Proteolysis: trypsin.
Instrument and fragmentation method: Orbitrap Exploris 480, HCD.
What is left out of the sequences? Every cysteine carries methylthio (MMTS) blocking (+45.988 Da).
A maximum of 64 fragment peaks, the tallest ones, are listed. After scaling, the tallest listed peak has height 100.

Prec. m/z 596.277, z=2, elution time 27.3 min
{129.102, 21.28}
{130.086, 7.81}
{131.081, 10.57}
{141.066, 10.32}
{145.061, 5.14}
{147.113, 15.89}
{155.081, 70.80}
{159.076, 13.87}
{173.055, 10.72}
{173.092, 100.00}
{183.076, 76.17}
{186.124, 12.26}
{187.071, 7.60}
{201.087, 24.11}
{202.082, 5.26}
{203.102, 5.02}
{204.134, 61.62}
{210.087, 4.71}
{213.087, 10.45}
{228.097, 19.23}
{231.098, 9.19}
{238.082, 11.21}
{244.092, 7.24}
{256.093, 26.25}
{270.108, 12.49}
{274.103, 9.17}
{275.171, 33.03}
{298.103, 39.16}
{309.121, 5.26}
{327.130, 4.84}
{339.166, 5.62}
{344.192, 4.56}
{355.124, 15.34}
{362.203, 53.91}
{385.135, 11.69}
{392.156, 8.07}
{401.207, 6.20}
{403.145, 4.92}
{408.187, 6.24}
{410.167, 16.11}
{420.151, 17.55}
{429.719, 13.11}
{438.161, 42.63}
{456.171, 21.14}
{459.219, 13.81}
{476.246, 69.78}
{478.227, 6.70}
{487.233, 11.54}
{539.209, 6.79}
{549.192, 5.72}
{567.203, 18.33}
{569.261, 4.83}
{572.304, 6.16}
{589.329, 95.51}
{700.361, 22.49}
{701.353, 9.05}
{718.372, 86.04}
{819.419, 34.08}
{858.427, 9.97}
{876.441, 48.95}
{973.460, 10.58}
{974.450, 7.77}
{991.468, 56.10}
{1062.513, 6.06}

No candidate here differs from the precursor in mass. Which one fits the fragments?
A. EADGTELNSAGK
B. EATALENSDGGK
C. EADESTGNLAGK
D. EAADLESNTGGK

A (EADGTELNSAGK). For the b and y ions, the match counts are 12 for A, 5 for B, 7 for C and 7 for D.

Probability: 0.99
Peak identities: 173.092 -> a2; 589.329 -> y6; 718.372 -> y7; 183.076 -> b2-H2O; 476.246 -> y5; 204.134 -> y2; 991.468 -> y10; 362.203 -> y4; 876.441 -> y9; 298.103 -> b3-H2O; 819.419 -> y8; 275.171 -> y3; 256.093 -> internal DGT-H2O; 201.087 -> b2; 700.361 -> y7-H2O; 129.102 -> y1-H2O; 456.171 -> b5-H2O; 147.113 -> y1; 355.124 -> b4-H2O; 159.076 -> internal GT; 459.219 -> y5-NH3; 429.719 -> y9-H2O 2+; 186.124 -> y2-H2O; 487.233 -> y10-H2O 2+; 173.055 -> internal DG; 973.460 -> y10-H2O; 131.081 -> internal GT-CO; 213.087 -> internal TE-H2O; 141.066 -> internal GT-H2O; 858.427 -> y9-H2O; 231.098 -> internal TE; 274.103 -> internal DGT; 701.353 -> y7-NH3; 130.086 -> y1-NH3; 974.450 -> y10-NH3; 187.071 -> internal AD; 244.092 -> internal ADG; 401.207 -> y8-H2O 2+; 572.304 -> y6-NH3; 1062.513 -> y11; 202.082 -> internal NS; 145.061 -> internal DG-CO; 203.102 -> internal TE-CO; 403.145 -> internal DGTE; 344.192 -> y4-H2O